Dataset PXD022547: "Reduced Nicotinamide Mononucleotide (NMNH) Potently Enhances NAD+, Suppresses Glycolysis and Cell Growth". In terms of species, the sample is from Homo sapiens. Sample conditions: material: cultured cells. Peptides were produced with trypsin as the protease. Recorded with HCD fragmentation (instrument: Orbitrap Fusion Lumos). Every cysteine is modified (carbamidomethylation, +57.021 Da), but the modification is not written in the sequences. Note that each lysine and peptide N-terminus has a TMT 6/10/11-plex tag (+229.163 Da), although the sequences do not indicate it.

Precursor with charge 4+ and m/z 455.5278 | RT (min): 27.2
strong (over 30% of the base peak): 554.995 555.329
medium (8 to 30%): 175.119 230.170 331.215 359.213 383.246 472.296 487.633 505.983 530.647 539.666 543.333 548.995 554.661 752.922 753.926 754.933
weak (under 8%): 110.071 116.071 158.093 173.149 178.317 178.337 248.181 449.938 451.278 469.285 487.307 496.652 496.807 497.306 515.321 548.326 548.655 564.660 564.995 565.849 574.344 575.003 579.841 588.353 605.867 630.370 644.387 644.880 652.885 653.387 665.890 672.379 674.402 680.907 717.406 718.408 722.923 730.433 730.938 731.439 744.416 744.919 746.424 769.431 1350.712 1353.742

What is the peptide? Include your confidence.
EIAEKEKER
P(correct): 99%

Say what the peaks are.
175.119 (y1), 331.215 (y3++), 383.246 (y5+++), 674.402 (y7++), 449.938 (y7+++), 730.938 (y8++), 487.633 (y8+++), 359.213 (b1), 472.296 (b2), 543.333 (b3), 672.379 (b4), 515.321 (b5++), 579.841 (b6++), 505.983 (b7+++), 548.995 (b8+++), 158.093 (y1-NH3), 644.387 (y3-NH3), 565.849 (y5-NH3++), 630.370 (y6-NH3++), 665.890 (y7-NH3++), 230.170 (intact tag), 731.439 (y8++ iso1)

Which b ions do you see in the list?
b1, b2, b3, b4, b5, b6, b7 and b8.